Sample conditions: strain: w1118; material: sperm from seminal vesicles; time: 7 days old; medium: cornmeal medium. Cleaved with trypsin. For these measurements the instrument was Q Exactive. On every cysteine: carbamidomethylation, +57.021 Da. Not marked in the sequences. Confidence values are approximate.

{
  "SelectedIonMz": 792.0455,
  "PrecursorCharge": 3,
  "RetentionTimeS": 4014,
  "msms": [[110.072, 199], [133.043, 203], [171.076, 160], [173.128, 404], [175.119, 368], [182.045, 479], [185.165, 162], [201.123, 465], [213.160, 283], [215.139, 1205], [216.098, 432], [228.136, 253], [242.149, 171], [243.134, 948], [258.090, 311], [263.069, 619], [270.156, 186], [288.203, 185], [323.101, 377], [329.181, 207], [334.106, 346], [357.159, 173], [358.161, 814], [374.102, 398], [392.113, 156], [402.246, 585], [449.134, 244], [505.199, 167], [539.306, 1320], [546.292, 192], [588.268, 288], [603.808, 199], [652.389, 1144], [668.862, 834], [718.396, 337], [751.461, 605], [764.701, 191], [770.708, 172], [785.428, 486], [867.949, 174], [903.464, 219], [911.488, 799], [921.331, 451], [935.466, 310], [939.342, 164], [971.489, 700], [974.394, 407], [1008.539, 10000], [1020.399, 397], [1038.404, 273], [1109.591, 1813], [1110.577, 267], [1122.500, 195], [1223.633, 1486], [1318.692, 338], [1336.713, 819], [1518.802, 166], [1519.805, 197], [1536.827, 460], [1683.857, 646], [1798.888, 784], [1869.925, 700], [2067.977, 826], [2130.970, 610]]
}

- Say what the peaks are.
    175.119 y1
  288.203 y2
  402.246 y3
  539.306 y4
  270.156 y4^2
  652.389 y5
  751.461 y6
  911.488 y7
  1008.539 y8
  1109.591 y9
  1223.633 y10
  1336.713 y11
  668.862 y11^2
  718.396 y12^2
  1536.827 y13
  1683.857 y14
  1798.888 y15
  1869.925 y16
  935.466 y16^2
  243.134 b2
  358.161 b3
  505.199 b4
  939.342 b8
  1038.404 b9
  546.292 y9-H2O^2
  603.808 y10-NH3^2
  1318.692 y11-H2O
  1519.805 y13-NH3
  903.464 y16-CH4SO^2
  1122.500 y19-NH3^2
  921.331 b8-H2O
  1020.399 b9-H2O
  215.139 a2
  770.708 parent-CH4SO^3
  173.128 TV-CO internal
  185.165 VL-CO internal
  201.123 TV internal
  213.160 VL internal
  216.098 NT internal
  228.136 LN internal
  258.090 PC internal
  263.069 DM[Oxidation] internal
  329.181 LNT internal
  334.106 DM[Oxidation]A internal
  357.159 PCV internal
  374.102 EDM[Oxidation]-H2O internal
  392.113 EDM[Oxidation] internal
  449.134 DM[Oxidation]AD internal
  110.072 H immonium
  133.043 C(cam) immonium

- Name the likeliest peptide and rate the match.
  IEDM[Oxidation]ADM[Oxidation]TVLNTPCVLHNLR
Est. probability: 99%

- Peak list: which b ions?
  b2, b3, b4, b8 and b9.

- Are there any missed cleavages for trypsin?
  The peptide contains none.

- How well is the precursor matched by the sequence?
  Error +0.8 ppm vs. calculated m/z 792.0448.

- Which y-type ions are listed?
  y1, y2, y3, y4, y5, y6, y7, y8, y9, y10, y11, y12, y13, y14, y15 and y16.